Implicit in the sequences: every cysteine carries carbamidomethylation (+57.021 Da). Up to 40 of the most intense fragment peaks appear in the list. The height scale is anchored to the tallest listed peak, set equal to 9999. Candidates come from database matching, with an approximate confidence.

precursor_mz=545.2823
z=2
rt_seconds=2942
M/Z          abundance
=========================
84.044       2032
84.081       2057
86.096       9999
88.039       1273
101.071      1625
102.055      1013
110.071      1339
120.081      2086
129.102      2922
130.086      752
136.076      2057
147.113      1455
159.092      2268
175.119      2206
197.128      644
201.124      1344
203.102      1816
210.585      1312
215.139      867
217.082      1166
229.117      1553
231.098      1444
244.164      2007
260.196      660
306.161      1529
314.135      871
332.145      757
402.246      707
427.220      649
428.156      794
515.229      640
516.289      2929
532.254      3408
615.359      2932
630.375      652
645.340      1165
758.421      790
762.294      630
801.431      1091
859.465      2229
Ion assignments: 86.096 -> L/I immonium, 532.254 -> y4, 859.465 -> y7, 175.119 -> y1, 84.044 -> E-H2O immonium, 203.102 -> a2, 306.161 -> y2, 231.098 -> b2, 645.340 -> y5, 102.055 -> E immonium, 314.135 -> b3-H2O, 215.139 -> internal TL, 758.421 -> y6, 332.145 -> b3, 427.220 -> b4-H2O, 197.128 -> internal TL-H2O, 515.229 -> y4-NH3
Possible sequences:
- TETLIPEMR 99%
Calculated mass: 1088.5536 Da
Mass error: -3.3 ppm
Matched intensity: 47%
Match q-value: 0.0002
Taxon: Homo sapiens
Measured neutral mass: 1088.550 Da
Order taken from the database: T1-E2, P6-E7

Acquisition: Taxon: Homo sapiens. The sample: material: aortic valve leaflet; extract: 4 M guanidine hydrochloride extract (core matrisome), deglycosylated. The digestion used trypsin. Instrument: Q Exactive HF (fragmentation by HCD).